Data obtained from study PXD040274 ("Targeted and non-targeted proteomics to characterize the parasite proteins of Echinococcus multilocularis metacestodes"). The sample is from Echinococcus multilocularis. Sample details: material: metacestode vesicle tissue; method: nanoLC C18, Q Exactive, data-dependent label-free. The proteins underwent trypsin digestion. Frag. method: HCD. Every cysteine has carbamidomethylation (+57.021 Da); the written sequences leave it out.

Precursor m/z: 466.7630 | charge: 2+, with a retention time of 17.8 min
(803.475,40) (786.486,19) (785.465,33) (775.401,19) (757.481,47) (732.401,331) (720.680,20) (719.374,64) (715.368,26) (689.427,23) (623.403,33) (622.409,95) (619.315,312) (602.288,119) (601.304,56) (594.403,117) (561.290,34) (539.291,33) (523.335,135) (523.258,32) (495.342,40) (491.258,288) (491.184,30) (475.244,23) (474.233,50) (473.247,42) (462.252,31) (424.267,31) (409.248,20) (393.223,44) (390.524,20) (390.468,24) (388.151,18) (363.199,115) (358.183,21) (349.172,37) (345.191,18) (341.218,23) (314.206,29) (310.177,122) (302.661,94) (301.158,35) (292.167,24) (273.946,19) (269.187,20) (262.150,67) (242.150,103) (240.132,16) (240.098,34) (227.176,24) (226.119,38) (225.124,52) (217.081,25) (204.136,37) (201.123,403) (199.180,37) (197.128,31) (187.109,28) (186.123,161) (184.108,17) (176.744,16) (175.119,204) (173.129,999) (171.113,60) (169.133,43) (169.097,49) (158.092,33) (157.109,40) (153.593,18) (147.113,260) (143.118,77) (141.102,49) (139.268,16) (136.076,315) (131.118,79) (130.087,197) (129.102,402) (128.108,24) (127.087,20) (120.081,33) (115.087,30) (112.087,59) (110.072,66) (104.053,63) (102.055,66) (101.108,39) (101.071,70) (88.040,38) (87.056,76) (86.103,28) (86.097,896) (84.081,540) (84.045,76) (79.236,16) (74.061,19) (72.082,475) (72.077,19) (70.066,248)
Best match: SLLQQTSR (high, 99%)
Precursor mass error: +2.9 ppm
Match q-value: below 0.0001
From protein: Ribosomal protein L3 (EmuJ_000700700, A0A068Y4R5)
Location: 367-374
Species: Echinococcus multilocularis
Measured neutral mass: 931.511 Da
Residues the ladder does not order: S1-L2
Interpreted peaks: 74.061 immonium T | 84.045 immonium Q-NH3 | 86.097 immonium L/I | 101.071 immonium Q | 112.087 immonium R-NH3 | 157.109 y1-H2O | 158.092 y1-NH3 | 173.129 a2 | 175.119 y1 | 199.180 LL-CO internal | 201.123 b2 | 227.176 LL internal | 242.150 LQ internal | 262.150 y2 | 301.158 y5-H2O(2+) | 314.206 b3 | 345.191 y3-H2O | 363.199 y3 | 473.247 y4-H2O | 474.233 y4-NH3 | 491.258 y4 | 601.304 y5-H2O | 602.288 y5-NH3 | 619.315 y5 | 715.368 y6-NH3 | 732.401 y6
Likely co-fragmented peptide: RGPIVVYK (2+), giving 147.113 y1 | 310.177 y2 | 409.248 y3 | 424.267 b4 | 523.335 b5 | 785.465 b7